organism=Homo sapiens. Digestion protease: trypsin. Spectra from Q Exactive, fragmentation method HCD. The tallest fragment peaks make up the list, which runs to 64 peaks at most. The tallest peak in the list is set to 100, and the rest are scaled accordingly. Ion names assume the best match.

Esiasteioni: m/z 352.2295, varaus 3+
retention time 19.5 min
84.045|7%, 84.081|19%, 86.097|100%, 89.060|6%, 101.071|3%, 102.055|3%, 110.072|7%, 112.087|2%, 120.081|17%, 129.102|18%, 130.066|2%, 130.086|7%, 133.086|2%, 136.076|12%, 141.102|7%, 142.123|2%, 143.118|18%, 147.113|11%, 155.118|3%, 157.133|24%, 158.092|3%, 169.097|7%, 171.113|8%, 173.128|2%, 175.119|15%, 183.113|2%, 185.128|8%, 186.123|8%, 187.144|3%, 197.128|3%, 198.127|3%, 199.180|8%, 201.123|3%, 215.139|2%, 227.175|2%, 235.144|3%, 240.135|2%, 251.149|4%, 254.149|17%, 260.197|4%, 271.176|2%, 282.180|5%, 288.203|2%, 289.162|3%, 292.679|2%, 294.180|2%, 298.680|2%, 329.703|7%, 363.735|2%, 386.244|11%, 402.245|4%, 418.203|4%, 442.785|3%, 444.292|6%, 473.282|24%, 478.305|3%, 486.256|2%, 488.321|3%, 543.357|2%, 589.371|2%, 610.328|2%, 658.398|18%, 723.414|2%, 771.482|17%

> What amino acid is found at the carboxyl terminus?
The residue is arginine (R).

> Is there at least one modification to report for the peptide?
Affirmative: carbamidomethylation on K5.

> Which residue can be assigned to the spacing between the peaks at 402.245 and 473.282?
Peak-to-peak difference 71.037; matches alanine (A), residue mass 71.037.

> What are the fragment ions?
175.119,y1 +R
288.203,y2 +L
402.245,y3 +N
473.282,y4 +A
658.398,y5 +K(+57.02)
329.703,y5^2
771.482,y6 +L
386.244,y6^2
442.785,y7^2 +I
478.305,y8^2 +A
171.113,b2 +VA
158.092,y1-NH3
271.176,y2-NH3
143.118,a2
157.133,internal AI-CO
185.128,internal AI
199.180,internal IL-CO
227.175,internal IL
86.097,imm. L/I
112.087,imm. R-NH3

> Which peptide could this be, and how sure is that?
- VAILK(+57.02)ANLR (90%)